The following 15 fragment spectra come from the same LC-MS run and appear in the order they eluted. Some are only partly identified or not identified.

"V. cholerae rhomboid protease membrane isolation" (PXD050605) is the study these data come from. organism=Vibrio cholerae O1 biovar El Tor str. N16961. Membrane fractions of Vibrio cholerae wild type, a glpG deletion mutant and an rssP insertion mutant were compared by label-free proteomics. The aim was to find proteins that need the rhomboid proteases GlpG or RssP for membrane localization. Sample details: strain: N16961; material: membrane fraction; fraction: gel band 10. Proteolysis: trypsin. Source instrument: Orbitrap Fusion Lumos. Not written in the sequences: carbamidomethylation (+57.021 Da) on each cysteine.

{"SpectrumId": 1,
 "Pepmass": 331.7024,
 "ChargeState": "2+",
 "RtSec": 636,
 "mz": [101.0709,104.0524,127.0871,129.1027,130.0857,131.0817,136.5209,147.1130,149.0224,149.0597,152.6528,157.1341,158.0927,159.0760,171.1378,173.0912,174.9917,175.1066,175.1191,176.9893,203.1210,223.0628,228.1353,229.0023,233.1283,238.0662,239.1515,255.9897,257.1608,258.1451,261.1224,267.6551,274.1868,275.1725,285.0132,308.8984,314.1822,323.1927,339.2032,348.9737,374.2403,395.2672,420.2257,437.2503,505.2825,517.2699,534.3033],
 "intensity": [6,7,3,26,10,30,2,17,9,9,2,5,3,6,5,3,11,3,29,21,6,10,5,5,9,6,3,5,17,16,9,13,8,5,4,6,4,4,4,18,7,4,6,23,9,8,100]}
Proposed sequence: no peptide assigned
Precursor neutral mass: 661.390 Da

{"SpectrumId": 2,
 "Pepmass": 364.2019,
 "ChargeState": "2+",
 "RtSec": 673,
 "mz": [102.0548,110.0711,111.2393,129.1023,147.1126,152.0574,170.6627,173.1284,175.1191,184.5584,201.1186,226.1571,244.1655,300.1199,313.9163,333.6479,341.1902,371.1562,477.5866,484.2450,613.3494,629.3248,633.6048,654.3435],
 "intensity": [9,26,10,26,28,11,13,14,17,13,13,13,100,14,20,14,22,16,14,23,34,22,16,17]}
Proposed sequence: VSEPAPK
Chance of being right: 0.25
Precursor neutral mass: 726.389 Da
Peak labels:
ion	m/z
y1	147.11
y2	244.17
b5	484.25
y1-H2O	129.10
y2-H2O	226.16
Imm-E	102.05

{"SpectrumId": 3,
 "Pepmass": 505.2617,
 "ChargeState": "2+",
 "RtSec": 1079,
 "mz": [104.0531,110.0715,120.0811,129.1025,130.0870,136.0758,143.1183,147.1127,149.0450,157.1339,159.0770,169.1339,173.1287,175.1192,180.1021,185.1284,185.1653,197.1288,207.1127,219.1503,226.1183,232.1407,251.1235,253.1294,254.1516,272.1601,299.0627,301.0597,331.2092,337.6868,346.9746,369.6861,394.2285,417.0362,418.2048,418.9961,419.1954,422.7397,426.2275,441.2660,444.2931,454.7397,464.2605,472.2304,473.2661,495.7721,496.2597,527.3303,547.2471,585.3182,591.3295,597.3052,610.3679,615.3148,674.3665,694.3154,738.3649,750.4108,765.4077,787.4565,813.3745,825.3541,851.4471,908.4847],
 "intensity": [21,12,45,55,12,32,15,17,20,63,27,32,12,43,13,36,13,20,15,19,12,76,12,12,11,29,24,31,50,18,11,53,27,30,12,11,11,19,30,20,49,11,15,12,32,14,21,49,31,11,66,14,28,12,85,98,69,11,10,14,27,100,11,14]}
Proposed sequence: TGLM(ox)M(ox)LVGR
Chance of being right: 0.99
Bond coverage: 8 of 8
Protein match: NADH dehydrogenase (VC_1890, Q9KQV8)
Protein's organism: Vibrio cholerae
Precursor neutral mass: 1008.509 Da
Peak labels:
ion	m/z
y1	175.12
y2	232.14
y3	331.21
y4	444.29
y5	591.33
y6	738.36
y6^2+	369.69
y7	851.45
y7^2+	426.23
y8^2+	454.74
b2	159.08
b3	272.16
b4	419.20
y5-CH4SO	527.33
y6-CH4SO	674.37
y6-CH4SO^2+	337.69
y7-CH4SO^2+	394.23
y8-CH4SO^2+	422.74
b3-H2O	254.15
b6-CH4SO	615.31
precursor-CH4SO^2+	473.27
precursor-H2O^2+	496.26
Imm-M	104.05

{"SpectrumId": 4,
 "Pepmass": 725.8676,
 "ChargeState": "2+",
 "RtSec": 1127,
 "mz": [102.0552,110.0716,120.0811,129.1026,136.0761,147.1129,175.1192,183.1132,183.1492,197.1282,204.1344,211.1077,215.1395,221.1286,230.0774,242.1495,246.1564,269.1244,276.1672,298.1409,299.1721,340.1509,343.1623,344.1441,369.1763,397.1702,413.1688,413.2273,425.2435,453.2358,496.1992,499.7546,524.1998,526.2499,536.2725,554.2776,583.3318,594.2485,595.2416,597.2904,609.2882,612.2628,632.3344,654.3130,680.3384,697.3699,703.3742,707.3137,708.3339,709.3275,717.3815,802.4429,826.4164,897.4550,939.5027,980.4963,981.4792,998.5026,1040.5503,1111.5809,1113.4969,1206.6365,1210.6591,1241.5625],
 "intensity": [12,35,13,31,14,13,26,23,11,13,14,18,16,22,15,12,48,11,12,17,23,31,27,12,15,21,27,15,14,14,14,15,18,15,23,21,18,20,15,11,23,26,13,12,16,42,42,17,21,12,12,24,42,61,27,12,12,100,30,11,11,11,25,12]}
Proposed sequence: no peptide assigned
Precursor neutral mass: 1449.721 Da

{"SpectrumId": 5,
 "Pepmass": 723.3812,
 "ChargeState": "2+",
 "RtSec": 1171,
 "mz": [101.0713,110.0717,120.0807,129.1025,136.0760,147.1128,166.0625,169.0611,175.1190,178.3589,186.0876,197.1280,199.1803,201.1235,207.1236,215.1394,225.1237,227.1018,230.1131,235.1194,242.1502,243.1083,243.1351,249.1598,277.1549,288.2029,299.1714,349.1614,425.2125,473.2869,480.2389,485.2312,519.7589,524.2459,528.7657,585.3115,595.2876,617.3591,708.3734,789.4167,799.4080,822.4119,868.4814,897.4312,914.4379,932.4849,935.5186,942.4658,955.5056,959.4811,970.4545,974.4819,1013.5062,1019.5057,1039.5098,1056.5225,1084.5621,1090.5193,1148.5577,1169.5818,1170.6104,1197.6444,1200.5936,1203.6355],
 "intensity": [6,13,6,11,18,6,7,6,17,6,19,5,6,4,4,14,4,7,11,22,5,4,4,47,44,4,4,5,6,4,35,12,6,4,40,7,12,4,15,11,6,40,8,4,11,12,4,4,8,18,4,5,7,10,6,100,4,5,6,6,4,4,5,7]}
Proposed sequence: LYIPHNLAYGER
Chance of being right: 0.99
Bond coverage: 8 of 11
Protein match: Peptidyl-prolyl cis-trans isomerase (VC_2568, Q9KP11)
Protein's organism: Vibrio cholerae
Precursor neutral mass: 1444.748 Da
Peak labels:
ion	m/z
y1	175.12
y4	524.25
y5	595.29
y6	708.37
y7	822.41
y8^2+	480.24
y9	1056.52
y9^2+	528.77
y10^2+	585.31
b2	277.15
y9-H2O^2+	519.76
a2	249.16
internal-PH-CO	207.12
internal-PH	235.12
internal-NLA	299.17
internal-PHN	349.16
Imm-H	110.07
Imm-Y	136.08

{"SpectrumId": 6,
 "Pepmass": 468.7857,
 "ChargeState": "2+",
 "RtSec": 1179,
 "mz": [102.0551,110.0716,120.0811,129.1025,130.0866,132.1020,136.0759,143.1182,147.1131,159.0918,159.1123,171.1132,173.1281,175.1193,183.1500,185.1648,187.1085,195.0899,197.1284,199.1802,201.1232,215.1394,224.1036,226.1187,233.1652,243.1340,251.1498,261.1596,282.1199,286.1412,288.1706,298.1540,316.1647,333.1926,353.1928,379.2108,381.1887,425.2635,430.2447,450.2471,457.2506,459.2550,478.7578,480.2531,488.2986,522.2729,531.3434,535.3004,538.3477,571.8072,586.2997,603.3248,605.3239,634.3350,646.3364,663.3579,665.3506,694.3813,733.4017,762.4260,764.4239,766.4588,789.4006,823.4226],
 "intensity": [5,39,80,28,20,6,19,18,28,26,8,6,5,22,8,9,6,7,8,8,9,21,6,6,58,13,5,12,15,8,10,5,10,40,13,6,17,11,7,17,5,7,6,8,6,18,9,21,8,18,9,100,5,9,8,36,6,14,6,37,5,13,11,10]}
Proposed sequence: GLDLILHR
Chance of being right: 0.90
Bond coverage: 5 of 7
Protein match: Phospholipid/glycerol acyltransferase domain-containing protein (VC_1966, Q9KQN2)
Protein's organism: Vibrio cholerae
Precursor neutral mass: 935.557 Da
Peak labels:
ion	m/z
y1	175.12
y3	425.26
y4	538.35
y6	766.46
b2	171.11
b3	286.14
a2	143.12
Imm-H	110.07

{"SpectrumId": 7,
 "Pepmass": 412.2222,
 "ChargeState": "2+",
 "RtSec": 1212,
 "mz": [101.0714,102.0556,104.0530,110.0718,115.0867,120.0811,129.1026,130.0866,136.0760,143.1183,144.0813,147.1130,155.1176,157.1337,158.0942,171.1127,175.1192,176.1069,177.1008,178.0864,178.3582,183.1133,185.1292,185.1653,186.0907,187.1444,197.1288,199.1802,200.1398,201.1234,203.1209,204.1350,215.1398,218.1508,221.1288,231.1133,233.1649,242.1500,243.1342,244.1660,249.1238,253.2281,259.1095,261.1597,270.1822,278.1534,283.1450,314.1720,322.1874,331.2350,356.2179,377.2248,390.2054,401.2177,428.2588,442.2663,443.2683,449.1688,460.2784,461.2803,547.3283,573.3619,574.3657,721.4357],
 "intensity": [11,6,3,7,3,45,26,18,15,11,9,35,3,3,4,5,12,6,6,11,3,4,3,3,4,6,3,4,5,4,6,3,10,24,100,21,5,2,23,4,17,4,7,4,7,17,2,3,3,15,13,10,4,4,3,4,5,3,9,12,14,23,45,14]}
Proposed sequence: EFGLVMK
Chance of being right: 0.75
Precursor neutral mass: 822.430 Da
Peak labels:
ion	m/z
y1	147.11
y2	278.15
y3	377.22
y5	547.33
y1-H2O	129.10
y1-NH3	130.09
b2-H2O	259.11
a1	102.06
a2	249.12
internal-GLV	270.18
Imm-M	104.05
Imm-F	120.08

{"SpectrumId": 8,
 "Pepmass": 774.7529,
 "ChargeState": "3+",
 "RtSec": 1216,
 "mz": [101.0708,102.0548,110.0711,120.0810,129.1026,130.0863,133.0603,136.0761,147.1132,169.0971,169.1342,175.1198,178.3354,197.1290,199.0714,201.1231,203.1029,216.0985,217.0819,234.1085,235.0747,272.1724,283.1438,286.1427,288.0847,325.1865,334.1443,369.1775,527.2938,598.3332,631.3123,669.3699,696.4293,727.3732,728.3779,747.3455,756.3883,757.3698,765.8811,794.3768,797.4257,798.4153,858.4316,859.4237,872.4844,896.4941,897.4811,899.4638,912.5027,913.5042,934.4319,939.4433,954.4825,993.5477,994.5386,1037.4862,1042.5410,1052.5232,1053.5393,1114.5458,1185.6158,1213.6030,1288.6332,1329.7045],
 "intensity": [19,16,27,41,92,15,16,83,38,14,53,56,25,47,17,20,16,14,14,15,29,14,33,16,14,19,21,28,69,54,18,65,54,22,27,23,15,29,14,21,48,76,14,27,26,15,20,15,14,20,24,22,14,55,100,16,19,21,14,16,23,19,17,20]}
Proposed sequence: IKPVGDVYLAGSEPVQAAPTGPR
Chance of being right: 0.90
Bond coverage: 9 of 22
Protein match: Cytochrome c5 (VC_0168, Q9KVH8)
Protein's organism: Vibrio cholerae
Precursor neutral mass: 2321.237 Da
Peak labels:
ion	m/z
y1	175.12
y2	272.17
y5	527.29
y6	598.33
y7	669.37
y8	797.43
y9	896.49
y10	993.55
b8	872.48
b13	1329.70
y16-H2O^2+	798.42
internal-AGS	216.10
internal-PVQ	325.19
internal-PVGD	369.18
internal-PVGDVY	631.31
Imm-Q	101.07
Imm-E	102.05
Imm-Y	136.08

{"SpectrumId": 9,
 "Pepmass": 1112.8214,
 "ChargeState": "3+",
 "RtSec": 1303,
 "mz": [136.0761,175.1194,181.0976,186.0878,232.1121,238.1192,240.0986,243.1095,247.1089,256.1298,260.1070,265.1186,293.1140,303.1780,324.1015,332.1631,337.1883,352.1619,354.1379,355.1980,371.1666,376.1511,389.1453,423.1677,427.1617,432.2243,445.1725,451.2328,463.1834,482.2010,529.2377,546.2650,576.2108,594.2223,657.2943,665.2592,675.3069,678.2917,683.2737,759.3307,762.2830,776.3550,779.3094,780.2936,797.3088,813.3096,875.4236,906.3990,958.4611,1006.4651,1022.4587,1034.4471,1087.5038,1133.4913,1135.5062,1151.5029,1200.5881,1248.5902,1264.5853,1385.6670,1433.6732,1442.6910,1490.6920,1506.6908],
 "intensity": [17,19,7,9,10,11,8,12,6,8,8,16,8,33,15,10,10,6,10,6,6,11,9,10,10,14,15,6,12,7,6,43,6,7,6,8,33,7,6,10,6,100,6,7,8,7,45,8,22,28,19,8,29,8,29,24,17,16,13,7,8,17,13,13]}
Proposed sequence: EYTSMANPASVYCVEQGGQLEM(ox)VTENEQR
Chance of being right: 0.99
Bond coverage: 14 of 28
Protein match: Hemolysin (VC_A0594, B1B1N2)
Protein's organism: Vibrio cholerae
Precursor neutral mass: 3335.442 Da
Peak labels:
ion	m/z
y1	175.12
y2	303.18
y3	432.22
y4	546.27
y5	675.31
y6	776.36
y7	875.42
y8	1022.46
y10	1264.59
y13	1506.69
b2	293.11
b6	683.27
b7	797.31
b11	1151.50
y4-NH3	529.24
y5-H2O	657.29
y6-NH3	759.33
y8-CH4SO	958.46
y9-CH4SO	1087.50
y10-CH4SO	1200.59
y12-CH4SO	1385.67
y13-CH4SO	1442.69
b3-H2O	376.15
b4-H2O	463.18
b5-H2O	594.22
b6-H2O	665.26
b7-H2O	779.31
b7-NH3	780.29
b11-H2O	1133.49
a2	265.12
internal-AN	186.09
internal-CV-CO	232.11
internal-PAS-H2O	238.12
internal-QGG	243.11
internal-PAS	256.13
internal-CV	260.11
internal-YC	324.10
internal-PASV	355.20
internal-QGGQ	371.17
internal-VYC	423.17
internal-PASVYC	678.29
Imm-Y	136.08

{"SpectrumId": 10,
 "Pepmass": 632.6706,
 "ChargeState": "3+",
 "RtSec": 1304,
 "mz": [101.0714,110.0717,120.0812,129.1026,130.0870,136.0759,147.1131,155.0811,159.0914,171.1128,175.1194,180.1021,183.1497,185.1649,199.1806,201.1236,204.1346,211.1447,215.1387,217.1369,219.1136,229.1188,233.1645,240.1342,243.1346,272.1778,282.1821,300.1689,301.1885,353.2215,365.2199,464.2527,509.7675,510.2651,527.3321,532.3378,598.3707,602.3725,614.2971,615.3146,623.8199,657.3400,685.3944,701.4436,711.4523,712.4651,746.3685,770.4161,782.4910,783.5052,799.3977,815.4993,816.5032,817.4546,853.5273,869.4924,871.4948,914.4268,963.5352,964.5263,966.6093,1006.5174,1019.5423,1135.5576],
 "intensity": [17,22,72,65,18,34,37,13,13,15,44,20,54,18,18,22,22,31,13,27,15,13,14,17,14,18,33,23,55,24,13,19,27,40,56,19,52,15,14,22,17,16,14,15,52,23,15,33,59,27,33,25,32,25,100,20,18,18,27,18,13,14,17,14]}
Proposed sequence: no confident match
Precursor neutral mass: 1894.990 Da

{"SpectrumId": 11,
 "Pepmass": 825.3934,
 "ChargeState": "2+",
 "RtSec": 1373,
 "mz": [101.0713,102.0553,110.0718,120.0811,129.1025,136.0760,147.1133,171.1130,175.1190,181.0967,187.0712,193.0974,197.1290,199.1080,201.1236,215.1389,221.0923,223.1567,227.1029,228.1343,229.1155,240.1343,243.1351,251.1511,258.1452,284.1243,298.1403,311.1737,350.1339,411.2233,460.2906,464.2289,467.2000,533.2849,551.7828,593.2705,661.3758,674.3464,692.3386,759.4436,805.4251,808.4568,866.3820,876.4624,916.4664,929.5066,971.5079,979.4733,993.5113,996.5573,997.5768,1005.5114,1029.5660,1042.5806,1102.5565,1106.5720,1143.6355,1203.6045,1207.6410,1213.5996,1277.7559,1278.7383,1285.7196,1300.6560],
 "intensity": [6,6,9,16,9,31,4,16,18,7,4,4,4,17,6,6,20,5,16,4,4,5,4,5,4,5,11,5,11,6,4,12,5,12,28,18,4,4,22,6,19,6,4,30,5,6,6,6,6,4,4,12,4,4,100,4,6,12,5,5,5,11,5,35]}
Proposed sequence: YGEPTPEALVESAMR
Chance of being right: 0.99
Bond coverage: 11 of 14
Protein match: 4-hydroxy-3-methylbut-2-en-1-yl diphosphate synthase (flavodoxin) (ispG, Q9KTX1)
Protein's organism: Vibrio cholerae
Precursor neutral mass: 1648.772 Da
Peak labels:
ion	m/z
y1	175.12
y4	464.23
y5	593.27
y6	692.34
y7	805.43
y8	876.46
y9	1005.51
y10	1102.56
y10^2+	551.78
y11	1203.60
y12	1300.66
b2	221.09
b3	350.13
a2	193.10
internal-PT-CO	171.11
internal-PT-H2O	181.10
internal-GE	187.07
internal-PT	199.11
internal-EP	227.10
internal-GEP	284.12
internal-PEA	298.14
internal-PEAL	411.22
Imm-E	102.06
Imm-Y	136.08

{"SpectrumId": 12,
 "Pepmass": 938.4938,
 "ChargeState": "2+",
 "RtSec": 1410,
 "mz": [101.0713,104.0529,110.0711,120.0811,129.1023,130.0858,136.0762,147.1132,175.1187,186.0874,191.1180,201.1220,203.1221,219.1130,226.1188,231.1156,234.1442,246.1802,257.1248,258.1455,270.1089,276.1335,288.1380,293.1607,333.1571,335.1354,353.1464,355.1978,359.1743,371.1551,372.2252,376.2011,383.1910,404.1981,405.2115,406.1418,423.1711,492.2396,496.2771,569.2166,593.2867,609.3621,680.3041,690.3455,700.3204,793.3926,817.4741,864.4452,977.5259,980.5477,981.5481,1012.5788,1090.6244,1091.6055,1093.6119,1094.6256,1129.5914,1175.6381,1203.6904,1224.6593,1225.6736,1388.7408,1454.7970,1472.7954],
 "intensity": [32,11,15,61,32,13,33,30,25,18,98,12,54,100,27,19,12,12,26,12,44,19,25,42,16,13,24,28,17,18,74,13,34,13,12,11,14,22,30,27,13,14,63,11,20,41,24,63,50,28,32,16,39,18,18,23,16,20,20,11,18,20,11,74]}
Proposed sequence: AFGQPGDILLAISTSGNSK
Chance of being right: 0.99
Bond coverage: 13 of 18
Protein match: Phosphoheptose isomerase (diaA, A0A085Q5A7)
Protein's organism: Vibrio cholerae
Precursor neutral mass: 1874.973 Da
Peak labels:
ion	m/z
y1	147.11
y2	234.14
y4	405.21
y5	492.24
y6	593.29
y8	793.39
y9	864.45
y10	977.53
y11	1090.62
y12	1203.69
y15	1472.80
b2	219.11
b3	276.13
b4	404.20
y1-H2O	129.10
y1-NH3	130.09
y15-H2O	1454.80
a2	191.12
internal-PGD	270.11
internal-FGQ	333.16
internal-PGDI	383.19
internal-PGDIL	496.28
internal-PGDILL	609.36
Imm-Q	101.07
Imm-F	120.08
Likely interfering peptide: MVGAQYMLYGNLSSIVK/2 at m/z 937.48, with b2 231.12, y2 246.18, b3 288.14, b4 359.17, y8 817.47, y9 980.55, y11 1224.66

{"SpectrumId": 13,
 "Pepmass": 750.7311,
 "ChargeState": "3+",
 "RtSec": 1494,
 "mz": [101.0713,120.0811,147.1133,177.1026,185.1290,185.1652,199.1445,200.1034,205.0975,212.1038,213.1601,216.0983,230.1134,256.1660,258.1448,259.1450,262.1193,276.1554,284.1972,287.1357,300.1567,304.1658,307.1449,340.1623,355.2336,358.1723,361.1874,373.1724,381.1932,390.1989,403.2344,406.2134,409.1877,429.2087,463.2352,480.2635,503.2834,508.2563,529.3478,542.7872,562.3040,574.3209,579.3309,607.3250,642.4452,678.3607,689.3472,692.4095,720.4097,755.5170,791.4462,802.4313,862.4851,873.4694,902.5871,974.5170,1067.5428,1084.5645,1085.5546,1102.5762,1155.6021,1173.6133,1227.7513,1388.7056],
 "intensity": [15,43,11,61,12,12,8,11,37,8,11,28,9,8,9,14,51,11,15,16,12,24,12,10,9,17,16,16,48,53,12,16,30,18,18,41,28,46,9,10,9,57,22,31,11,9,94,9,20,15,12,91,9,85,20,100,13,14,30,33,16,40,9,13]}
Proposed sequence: GFGFVVIAASQAQTAIDALNEK
Chance of being right: 0.99
Bond coverage: 19 of 21
Protein match: RNA-binding protein (VC_0159, Q9KVI6)
Protein's organism: Vibrio cholerae
Precursor neutral mass: 2249.171 Da
Peak labels:
ion	m/z
y1	147.11
y2	276.16
y3	390.20
y4	503.28
y5	574.32
y6	689.35
y7	802.43
y8	873.47
y9	974.52
y10	1102.58
y11	1173.61
y13	1388.71
b2	205.10
b3	262.12
b4	409.19
b5	508.26
b6	607.33
b7	720.41
b8	791.45
b9	862.49
y2-H2O	258.14
y3-NH3	373.17
y10-H2O	1084.56
y10-NH3	1085.55
y10-H2O^2+	542.79
y11-H2O	1155.60
a2	177.10
a4	381.19
a5	480.26
a6	579.33
a7	692.41
internal-IA	185.13
internal-VI-CO	185.17
internal-VV	199.14
internal-QA	200.10
internal-QT-H2O	212.10
internal-VI	213.16
internal-SQ	216.10
internal-QT	230.11
internal-IAA	256.17
internal-VIA	284.20
internal-ASQ	287.14
internal-AID	300.16
internal-GFV	304.17
internal-VIAA	355.23
internal-AASQ	358.17
internal-GFVV	403.23
internal-QAQT	429.21
Imm-Q	101.07
Imm-F	120.08

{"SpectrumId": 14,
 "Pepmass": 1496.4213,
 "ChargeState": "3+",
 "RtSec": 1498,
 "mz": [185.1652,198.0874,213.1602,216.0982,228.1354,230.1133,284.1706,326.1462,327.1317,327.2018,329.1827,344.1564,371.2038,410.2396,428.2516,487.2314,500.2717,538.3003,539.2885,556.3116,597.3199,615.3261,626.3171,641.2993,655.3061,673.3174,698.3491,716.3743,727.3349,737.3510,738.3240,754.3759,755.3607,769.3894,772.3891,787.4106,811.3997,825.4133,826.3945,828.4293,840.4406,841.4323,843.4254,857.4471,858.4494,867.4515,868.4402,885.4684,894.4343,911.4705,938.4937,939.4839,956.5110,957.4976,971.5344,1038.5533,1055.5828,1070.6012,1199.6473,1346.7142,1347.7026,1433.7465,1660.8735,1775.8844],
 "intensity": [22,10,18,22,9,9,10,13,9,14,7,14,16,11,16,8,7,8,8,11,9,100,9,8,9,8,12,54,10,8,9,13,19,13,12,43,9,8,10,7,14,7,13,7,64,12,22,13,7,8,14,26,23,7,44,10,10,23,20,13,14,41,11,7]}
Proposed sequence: unknown
Precursor neutral mass: 4486.242 Da

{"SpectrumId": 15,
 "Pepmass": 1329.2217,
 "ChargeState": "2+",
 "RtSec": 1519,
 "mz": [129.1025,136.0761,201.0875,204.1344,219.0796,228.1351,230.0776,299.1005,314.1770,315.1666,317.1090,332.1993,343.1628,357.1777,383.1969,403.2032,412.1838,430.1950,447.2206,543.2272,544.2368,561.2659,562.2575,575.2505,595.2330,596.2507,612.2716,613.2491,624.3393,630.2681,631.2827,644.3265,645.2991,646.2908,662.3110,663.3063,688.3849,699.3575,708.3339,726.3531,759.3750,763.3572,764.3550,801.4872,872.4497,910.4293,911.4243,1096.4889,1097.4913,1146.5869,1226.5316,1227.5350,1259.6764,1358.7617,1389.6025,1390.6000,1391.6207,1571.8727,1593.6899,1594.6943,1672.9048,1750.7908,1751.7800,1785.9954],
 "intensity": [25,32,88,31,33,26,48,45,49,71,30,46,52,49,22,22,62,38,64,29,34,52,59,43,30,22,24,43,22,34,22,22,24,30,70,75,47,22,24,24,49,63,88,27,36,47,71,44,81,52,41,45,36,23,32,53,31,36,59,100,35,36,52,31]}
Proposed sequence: AM(ox)LQDIAILTGGVVISEEIGLELEK
Chance of being right: 0.90
Bond coverage: 11 of 24
Protein match: Chaperonin GroEL 1 (groEL1, Q9KNR7)
Protein's organism: Vibrio cholerae
Precursor neutral mass: 2656.429 Da
Peak labels:
ion	m/z
y6	688.38
y7	801.49
y10	1146.59
y11	1259.68
y12	1358.76
y15	1571.87
y16	1672.90
y17	1786.00
b2	219.08
b5	575.25
b7	759.38
b8	872.45
y1-H2O	129.10
b6-CH4SO	624.34